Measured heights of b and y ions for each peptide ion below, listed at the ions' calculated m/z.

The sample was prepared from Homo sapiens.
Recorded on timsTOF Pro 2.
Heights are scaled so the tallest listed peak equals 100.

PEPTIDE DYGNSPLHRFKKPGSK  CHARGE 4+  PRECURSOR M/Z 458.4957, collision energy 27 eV
388.219|43 (y4), 474.293|68 (y8 2+), 516.314|21 (y5), 542.822|41 (y9 2+), 599.364|93 (y10 2+), 647.891|95 (y11 2+)
691.407|100 (y12 2+), 748.428|39 (y13 2+), 776.939|39 (y14 2+), 791.477|10 (y7)

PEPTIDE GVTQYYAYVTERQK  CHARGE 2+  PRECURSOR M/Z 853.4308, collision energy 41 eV
258.145|100 (b3), 431.272|53 (y3), 549.267|58 (b5), 560.315|54 (y4), 661.363|59 (y5), 712.330|36 (b6)
760.431|32 (y6), 783.367|49 (b7), 923.495|49 (y7), 946.431|24 (b8), 994.532|69 (y8), 1045.499|88 (b9)
1157.595|44 (y9), 1275.589|67 (b11), 1320.658|31 (y10)

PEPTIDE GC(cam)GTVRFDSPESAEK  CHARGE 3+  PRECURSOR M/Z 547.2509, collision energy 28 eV
218.059|30 (b2), 374.180|12 (y7 2+), 434.225|21 (y4), 490.716|17 (b9 2+), 539.243|32 (b10 2+), 563.267|29 (y5)
583.278|22 (y10 2+), 632.812|29 (y11 2+), 660.320|25 (y6), 682.799|28 (b13 2+), 683.336|22 (y12 2+), 711.847|100 (y13 2+)
747.352|17 (y7), 862.379|29 (y8), 893.393|19 (b8), 980.425|9 (b9), 1009.447|14 (y9), 1077.478|8 (b10)

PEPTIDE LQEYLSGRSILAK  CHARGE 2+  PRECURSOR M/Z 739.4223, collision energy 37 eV
331.234|64 (y3), 371.193|83 (b3), 531.350|38 (y5), 534.256|98 (b4), 647.340|38 (b5), 687.451|100 (y6)
744.473|85 (y7), 831.505|48 (y8), 944.589|33 (y9), 1034.526|66 (b9), 1107.652|49 (y10), 1147.611|56 (b10)
1236.695|14 (y11), 1260.695|22 (b11), 1331.732|64 (b12)

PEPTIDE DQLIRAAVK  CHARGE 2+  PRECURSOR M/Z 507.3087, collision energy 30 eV
244.093|100 (b2), 357.177|48 (b3), 388.255|63 (y4), 544.357|17 (y5), 626.362|38 (b5), 657.441|51 (y6)
697.399|49 (b6), 768.436|65 (b7), 770.525|83 (y7), 867.505|74 (b8), 898.583|54 (y8)

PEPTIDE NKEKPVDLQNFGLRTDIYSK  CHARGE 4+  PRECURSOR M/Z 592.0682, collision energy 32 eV
234.145|80 (y2), 243.145|71 (b2), 313.163|74 (y5 2+), 348.706|98 (b6 2+), 372.188|61 (b3), 397.208|77 (y3)
406.219|68 (b7 2+), 498.280|6 (y8 2+), 500.283|68 (b4), 510.292|19 (y4), 526.790|26 (y9 2+), 583.812|68 (b10 2+)
597.336|76 (b5), 600.325|57 (y10 2+), 657.346|86 (y11 2+), 721.375|85 (y12 2+), 777.917|32 (y13 2+), 811.431|39 (b7)
835.431|100 (y14 2+), 882.468|36 (y7), 884.965|49 (y15 2+), 924.515|22 (b8), 928.487|45 (b16 2+), 933.491|17 (y16 2+)
985.029|77 (b17 2+), 997.539|47 (y17 2+), 1052.573|25 (y9)